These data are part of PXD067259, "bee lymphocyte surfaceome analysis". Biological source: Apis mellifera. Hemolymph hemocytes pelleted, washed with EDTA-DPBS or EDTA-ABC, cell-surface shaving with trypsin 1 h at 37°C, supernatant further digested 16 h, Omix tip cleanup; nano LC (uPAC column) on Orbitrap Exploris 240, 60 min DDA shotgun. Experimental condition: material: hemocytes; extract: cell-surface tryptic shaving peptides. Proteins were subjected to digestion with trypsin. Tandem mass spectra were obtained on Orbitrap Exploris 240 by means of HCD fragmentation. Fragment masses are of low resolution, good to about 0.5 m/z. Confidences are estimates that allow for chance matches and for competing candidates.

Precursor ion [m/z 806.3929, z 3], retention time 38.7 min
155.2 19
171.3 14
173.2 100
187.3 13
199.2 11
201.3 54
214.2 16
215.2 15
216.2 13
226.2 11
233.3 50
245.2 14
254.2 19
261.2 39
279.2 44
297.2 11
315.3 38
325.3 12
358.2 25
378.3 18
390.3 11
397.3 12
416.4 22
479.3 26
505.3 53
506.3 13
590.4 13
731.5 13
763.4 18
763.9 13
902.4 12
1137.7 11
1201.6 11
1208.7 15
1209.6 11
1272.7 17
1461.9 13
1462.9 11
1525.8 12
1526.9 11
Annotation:
y3 +PAK: 315.3
y4 +T: 416.4
y8: 902.4
y11 +ADL: 1201.6
y12 +A: 1272.7
y15 +PGV: 1525.8
y15²⁺: 763.4
b2 +SL: 201.3
b4 +YD: 479.3
y3-H2O: 297.2
a2: 173.2
y15 13C: 1526.9
Match: SLYDVVNTPGVAADLSHM[Oxidation]DTPAK
Estimated confidence: 90%
Chemical formula: C104H165N27O37S; Error: -0.5 ppm; Matched intensity: 39%; Protein match: Malate dehydrogenase (408950, A0A7M7R6T1); Taxon: Apis mellifera; Neutral mass: 2416.157 Da; Stretches of unproven order: S1-L2, Y3-D4, V5-T8, P9-V11, A13-L15, S16-D19, P21-K23